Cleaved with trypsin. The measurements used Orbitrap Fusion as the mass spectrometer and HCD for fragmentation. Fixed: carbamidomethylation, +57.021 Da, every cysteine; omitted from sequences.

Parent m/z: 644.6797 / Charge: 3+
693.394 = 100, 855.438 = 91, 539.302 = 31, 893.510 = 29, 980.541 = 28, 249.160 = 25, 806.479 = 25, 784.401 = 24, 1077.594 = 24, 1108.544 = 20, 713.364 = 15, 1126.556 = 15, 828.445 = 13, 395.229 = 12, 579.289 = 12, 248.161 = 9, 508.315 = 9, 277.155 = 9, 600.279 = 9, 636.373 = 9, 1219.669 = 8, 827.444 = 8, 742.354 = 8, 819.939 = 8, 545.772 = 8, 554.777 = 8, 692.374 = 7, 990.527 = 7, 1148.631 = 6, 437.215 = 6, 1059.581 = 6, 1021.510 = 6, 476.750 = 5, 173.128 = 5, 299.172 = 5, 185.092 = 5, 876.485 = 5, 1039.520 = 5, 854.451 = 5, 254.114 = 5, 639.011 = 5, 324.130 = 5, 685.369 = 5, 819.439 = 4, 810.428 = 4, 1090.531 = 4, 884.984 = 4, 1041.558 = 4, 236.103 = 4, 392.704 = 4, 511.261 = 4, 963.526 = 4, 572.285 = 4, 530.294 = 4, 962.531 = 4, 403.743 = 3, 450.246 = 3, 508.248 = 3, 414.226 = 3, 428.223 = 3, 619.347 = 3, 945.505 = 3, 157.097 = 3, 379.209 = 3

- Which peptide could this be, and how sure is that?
  1. YLQ(+0.98)GHIAAPSSLGQLFTK [good, 95%]

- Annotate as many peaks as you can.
  m/z 693.394: y(6)
m/z 855.438: b(8)
m/z 539.302: y(10) 2+
m/z 893.510: y(8)
m/z 980.541: y(9)
m/z 249.160: a(2)
m/z 806.479: y(7)
m/z 784.401: b(7)
m/z 1077.594: y(10)
m/z 1108.544: b(11)-H2O
m/z 713.364: b(6)
m/z 1126.556: b(11)
m/z 828.445: y(16) 2+
m/z 395.229: y(3)
m/z 248.161: y(2)
m/z 508.315: y(4)
m/z 277.155: b(2)
m/z 600.279: b(5)
m/z 636.373: y(5)
m/z 1219.669: y(12)
m/z 827.444: a(8)
m/z 819.939: y(16)-H2O 2+ isotope
m/z 554.777: b(11)-H2O 2+
m/z 1148.631: y(11)
m/z 437.215: internal-LQ(+0.98)GH
m/z 1059.581: y(10)-H2O
m/z 1021.510: b(10)-H2O
m/z 476.750: b(9) 2+
m/z 299.172: internal-LGQ
m/z 185.092: internal-PS
m/z 876.485: y(8)-NH3
m/z 1039.520: b(10)
m/z 639.011: prec-NH3 3+
m/z 324.130: internal-Q(+0.98)GH
m/z 685.369: a(6)
m/z 819.439: y(16)-H2O 2+
m/z 884.984: y(17) 2+
m/z 392.704: b(7) 2+
m/z 511.261: b(10)-H2O 2+
m/z 963.526: y(9)-H2O isotope
m/z 572.285: a(5)
m/z 530.294: y(10)-H2O 2+
m/z 962.531: y(9)-H2O
m/z 403.743: y(7) 2+
m/z 428.223: b(8) 2+
m/z 619.347: y(5)-NH3
m/z 157.097: internal-PS-CO
m/z 379.209: internal-GHIA

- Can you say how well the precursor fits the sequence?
  Error +1.0 ppm vs. calculated m/z 644.6790.

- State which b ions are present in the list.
  b2, b5, b6, b7, b8, b9, b10 and b11.

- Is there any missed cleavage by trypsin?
  It has none.